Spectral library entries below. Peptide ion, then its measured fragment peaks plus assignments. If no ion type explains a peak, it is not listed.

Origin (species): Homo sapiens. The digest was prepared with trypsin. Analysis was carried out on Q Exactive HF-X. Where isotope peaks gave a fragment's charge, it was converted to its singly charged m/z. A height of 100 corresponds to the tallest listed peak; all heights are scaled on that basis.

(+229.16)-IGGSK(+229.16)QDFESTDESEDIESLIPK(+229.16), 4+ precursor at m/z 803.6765
473.329: 100 = y2
2184.036: 73 = b16
1723.892: 27 = b12
1420.785: 24 = b9
1144.673: 22 = b7
1852.935: 21 = b13
376.276: 17 = y1
230.170: 13 = tag ion
2495.183: 11 = b19-H2O
586.413: 10 = y3
1507.818: 9 = b10
1291.743: 9 = b8
1939.966: 9 = b14
2069.008: 8 = b15
2166.023: 8 = b16-H2O
1608.864: 7 = b11
201.123: 6 = int SL
1921.955: 5 = b14-H2O
332.109: 5 = int DES
217.082: 5 = int ES
2297.120: 5 = b17
237.168: 4 = y2²⁺
2426.161: 4 = b18
199.071: 4 = int ES-H2O
102.055: 4 = imm. E
312.155: 4 = int IES-H2O
343.254: 4 = b1
2050.998: 4 = b15-H2O
245.077: 4 = int DE
1590.855: 3 = b11-H2O
1029.646: 3 = b6
1489.807: 3 = b10-H2O
1824.940: 3 = a13
1705.879: 3 = b12-H2O
786.530: 2 = y5
1392.789: 2 = a9
2513.197: 2 = b19
901.588: 2 = b5
314.098: 2 = int DES-H2O
229.118: 2 = int DI
120.081: 2 = imm. F
2041.012: 2 = a15
699.498: 2 = y4
243.134: 2 = int IE
1580.870: 1 = a11
330.166: 1 = int IES
1834.925: 1 = b13-H2O
227.066: 1 = int DE-H2O
189.087: 1 = int ST
315.259: 1 = a1
915.573: 1 = y6
173.128: 1 = int SL-CO
171.076: 1 = int ST-H2O
Assignment confidence: 99%

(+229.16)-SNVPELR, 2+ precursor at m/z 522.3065
1043.604: 100 = parent
230.170: 92 = tag ion
288.203: 62 = y2
175.119: 55 = y1
530.314: 36 = b3
756.409: 26 = b5
431.245: 24 = b2
502.318: 21 = a3
497.272: 13 = y4-NH3
728.414: 12 = a5
158.092: 11 = y1-NH3
271.176: 11 = y2-NH3
514.296: 7 = y4
317.202: 5 = b1
102.055: 5 = imm. E
112.087: 5 = imm. R-NH3
340.186: 4 = int PEL
157.108: 3 = y1-H2O
727.409: 3 = y6
Assignment confidence: 90%

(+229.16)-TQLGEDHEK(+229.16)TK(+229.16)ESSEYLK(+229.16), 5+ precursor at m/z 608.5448
376.275: 100 = y1
489.360: 90 = y2
230.170: 75 = tag ion
2387.267: 63 = b15
2166.240: 38 = y12
136.076: 34 = imm. Y
2522.340: 32 = a16
459.276: 30 = b2
110.071: 29 = imm. H
2370.257: 28 = b15-NH3
2029.179: 26 = y11
2467.328: 24 = y15
873.451: 19 = b6
2359.266: 18 = a15
2550.327: 18 = b16
1900.136: 17 = y10
2281.263: 11 = y13
102.055: 11 = imm. E
758.424: 10 = b5
629.382: 8 = b4
331.217: 8 = b1
Assignment confidence: 99%

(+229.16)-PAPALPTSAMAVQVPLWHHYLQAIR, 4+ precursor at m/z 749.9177
679.435: 100 = b5
1433.780: 100 = y11
230.170: 89 = tag ion
110.071: 81 = imm. H
566.351: 61 = b4
900.506: 31 = y7
1037.564: 27 = y8
136.076: 23 = imm. Y
651.440: 21 = a5
175.119: 21 = y1
159.092: 20 = imm. W
763.446: 14 = y6
1223.642: 13 = y9
1532.848: 13 = y12
104.053: 13 = imm. M
299.171: 13 = int AVQ
1017.595: 13 = b9-H2O
538.356: 11 = a4
101.071: 10 = imm. Q
946.556: 8 = b8-H2O
600.385: 7 = y5
1035.601: 6 = b9
487.299: 6 = y4
274.122: 5 = int AMA
370.265: 5 = a2
397.224: 4 = int PLW
357.177: 4 = int PTSA
Assignment confidence: 99%

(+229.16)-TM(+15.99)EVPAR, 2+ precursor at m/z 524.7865
175.119: 100 = y1
1048.564: 95 = parent
230.170: 52 = tag ion
543.298: 44 = b3-CH4SO
642.366: 43 = b4-CH4SO
326.182: 40 = y3-NH3
442.277: 31 = y4
303.223: 20 = a1
158.093: 20 = y1-NH3
343.209: 14 = y3
607.296: 14 = b3
654.357: 13 = y6-CH4SO
331.218: 11 = b1
112.087: 10 = imm. R-NH3
706.365: 8 = b4
414.255: 8 = b2-CH4SO
739.420: 5 = b5-CH4SO
229.130: 5 = y2-NH3
425.251: 5 = y4-NH3
678.369: 4 = a4
Assignment confidence: 95%